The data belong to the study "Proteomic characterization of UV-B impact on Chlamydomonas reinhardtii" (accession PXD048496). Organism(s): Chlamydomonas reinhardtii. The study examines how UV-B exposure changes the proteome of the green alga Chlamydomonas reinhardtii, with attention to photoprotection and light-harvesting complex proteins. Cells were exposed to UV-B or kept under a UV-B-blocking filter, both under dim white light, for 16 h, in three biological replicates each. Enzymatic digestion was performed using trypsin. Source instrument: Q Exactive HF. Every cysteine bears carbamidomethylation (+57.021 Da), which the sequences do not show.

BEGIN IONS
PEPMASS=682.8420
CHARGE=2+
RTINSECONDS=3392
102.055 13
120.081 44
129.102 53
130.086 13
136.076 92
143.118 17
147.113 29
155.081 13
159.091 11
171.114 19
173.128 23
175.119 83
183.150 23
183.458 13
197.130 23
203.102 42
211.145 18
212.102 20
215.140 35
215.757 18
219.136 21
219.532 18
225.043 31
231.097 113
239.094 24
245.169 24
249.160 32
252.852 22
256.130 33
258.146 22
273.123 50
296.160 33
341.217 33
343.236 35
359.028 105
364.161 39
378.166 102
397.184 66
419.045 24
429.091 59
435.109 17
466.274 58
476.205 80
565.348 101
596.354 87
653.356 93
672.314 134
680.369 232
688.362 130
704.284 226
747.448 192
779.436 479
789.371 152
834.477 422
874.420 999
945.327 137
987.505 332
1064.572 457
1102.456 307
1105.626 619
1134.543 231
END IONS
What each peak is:
ion	m/z
y1 +R	175.119
y4 +EGD	476.205
y6 +VL	688.362
y8 +GE	874.420
y9 +L	987.505
b2 +TE	231.097
b3 +F	378.166
y2-NH3	273.123
a2	203.102
immonium E	102.055
immonium F	120.081
Matches: {"TEFLGEVLEGDR": "probable, 90%"}
Modifications: none | Elemental formula: C59H93N15O22 | Precursor mass error: +5.5 ppm | Intensity explained: 29% | Cleavages seen: 6 of 11 | Taxon: Chlamydomonas reinhardtii | Observed mass: 1363.669 Da